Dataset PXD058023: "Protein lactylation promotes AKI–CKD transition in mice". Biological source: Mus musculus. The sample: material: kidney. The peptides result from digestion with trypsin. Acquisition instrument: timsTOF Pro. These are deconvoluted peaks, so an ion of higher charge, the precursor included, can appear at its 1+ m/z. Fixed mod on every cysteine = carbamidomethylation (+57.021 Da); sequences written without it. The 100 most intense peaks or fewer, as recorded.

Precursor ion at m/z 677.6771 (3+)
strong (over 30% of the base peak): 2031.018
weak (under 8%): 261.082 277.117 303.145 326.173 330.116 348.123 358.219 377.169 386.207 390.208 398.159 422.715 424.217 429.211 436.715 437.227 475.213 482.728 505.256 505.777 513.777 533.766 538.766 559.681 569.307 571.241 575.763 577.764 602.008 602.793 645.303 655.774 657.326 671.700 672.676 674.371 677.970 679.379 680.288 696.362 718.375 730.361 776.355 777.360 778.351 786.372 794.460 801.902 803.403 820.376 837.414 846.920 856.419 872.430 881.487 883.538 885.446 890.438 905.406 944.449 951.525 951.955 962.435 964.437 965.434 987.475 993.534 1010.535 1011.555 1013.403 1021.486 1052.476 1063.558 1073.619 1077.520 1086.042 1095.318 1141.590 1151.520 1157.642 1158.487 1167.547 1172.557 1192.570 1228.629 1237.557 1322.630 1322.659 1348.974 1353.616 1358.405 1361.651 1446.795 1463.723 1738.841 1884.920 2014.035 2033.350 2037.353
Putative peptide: RAEMK(hib)TSMESLIHHFK
Assignment confidence: weak, 40%
Next best: other (weak, 60%)
Measured neutral mass: 2030.009 Da
Fragment assignments: b7-H2O++ at 436.72, y8++ at 505.78, b9++ at 575.76, b6-NH3 at 786.37, y6 at 794.46, b6 at 803.40, b7-H2O at 872.43, y7 at 881.49, b7 at 890.44, y8-NH3 at 993.53, y8 at 1010.54, b8 at 1021.49, y9 at 1141.59, y10 at 1228.63, b10 at 1237.56, b12 at 1463.72, b15 at 1884.92, p at 2031.02